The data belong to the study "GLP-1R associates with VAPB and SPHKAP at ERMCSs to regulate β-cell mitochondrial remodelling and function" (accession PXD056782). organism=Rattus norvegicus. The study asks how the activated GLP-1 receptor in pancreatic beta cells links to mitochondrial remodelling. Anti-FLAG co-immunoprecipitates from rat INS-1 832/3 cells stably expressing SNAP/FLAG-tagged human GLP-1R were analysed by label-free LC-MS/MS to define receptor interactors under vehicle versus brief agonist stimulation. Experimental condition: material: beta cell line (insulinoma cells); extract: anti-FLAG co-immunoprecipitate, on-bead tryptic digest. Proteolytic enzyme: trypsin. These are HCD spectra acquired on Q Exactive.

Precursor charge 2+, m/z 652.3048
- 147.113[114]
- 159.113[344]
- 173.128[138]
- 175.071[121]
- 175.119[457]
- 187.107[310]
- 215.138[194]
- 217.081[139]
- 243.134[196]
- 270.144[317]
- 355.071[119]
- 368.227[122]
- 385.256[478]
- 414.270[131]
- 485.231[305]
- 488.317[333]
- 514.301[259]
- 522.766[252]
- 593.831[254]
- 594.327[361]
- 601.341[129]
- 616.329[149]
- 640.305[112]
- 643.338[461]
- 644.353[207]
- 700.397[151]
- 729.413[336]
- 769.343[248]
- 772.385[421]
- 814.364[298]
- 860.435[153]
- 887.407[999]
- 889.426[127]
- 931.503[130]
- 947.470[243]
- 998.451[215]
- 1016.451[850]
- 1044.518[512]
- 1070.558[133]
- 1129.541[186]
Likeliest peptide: SSLEDEEEPIR, probability 99%
Modified residues: none
Precursor mass error: +0.8 ppm
Explained intensity: 48%
Bond coverage: 8 of 10
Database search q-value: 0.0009
Protein match: G-protein coupled receptor-associated sorting protein 1 (Gprasp1, Q920R4)
Organism: Rattus norvegicus
Precursor neutral mass: 1302.595 Da
Residues the ladder does not order: P9-I10
Peaks accounted for: 175.119 y1+ +R | 385.256 y3+ +PI | 514.301 y4+ +E | 643.338 y5+ +E | 772.385 y6+ +E | 887.407 y7+ +D | 1016.451 y8+ +E | 1129.541 y9+ +L | 175.071 b2+ +SS | 368.227 y3-NH3+ | 998.451 y8-H2O+ | 270.144 b3-H2O+ | 215.138 internal-LE-CO | 243.134 internal-LE